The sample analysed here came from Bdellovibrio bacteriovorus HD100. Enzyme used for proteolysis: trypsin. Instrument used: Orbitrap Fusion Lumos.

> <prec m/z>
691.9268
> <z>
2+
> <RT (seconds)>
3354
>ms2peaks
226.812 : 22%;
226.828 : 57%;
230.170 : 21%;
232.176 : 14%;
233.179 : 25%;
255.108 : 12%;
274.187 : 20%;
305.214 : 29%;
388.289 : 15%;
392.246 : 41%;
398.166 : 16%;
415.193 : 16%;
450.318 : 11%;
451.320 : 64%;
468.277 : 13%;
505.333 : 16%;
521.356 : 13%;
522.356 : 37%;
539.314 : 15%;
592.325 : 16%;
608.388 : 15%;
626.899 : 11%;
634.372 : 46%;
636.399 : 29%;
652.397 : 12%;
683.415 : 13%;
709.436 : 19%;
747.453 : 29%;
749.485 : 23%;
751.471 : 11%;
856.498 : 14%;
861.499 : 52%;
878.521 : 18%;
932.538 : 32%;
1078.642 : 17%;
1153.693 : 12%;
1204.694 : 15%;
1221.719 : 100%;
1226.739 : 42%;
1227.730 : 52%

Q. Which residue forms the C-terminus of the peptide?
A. Lysine (K)

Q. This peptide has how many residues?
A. Residues: 7.

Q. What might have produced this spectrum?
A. [+304.2071]-SIELNAK[+304.2071] (near certain, 99%)

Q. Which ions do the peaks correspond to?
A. y1 451.320; b5 861.499; b3 634.372; b1 392.246; y2 522.356; b6 932.538; cleaved tag 305.214; y3 636.399; b4 747.453; y4 749.485; y5 878.521; b2 505.333; parent-NH3++ 683.415

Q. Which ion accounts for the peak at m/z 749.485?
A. The signal at m/z 749.485 is annotated y4: the last 4 residues (LNAK), charge 1+.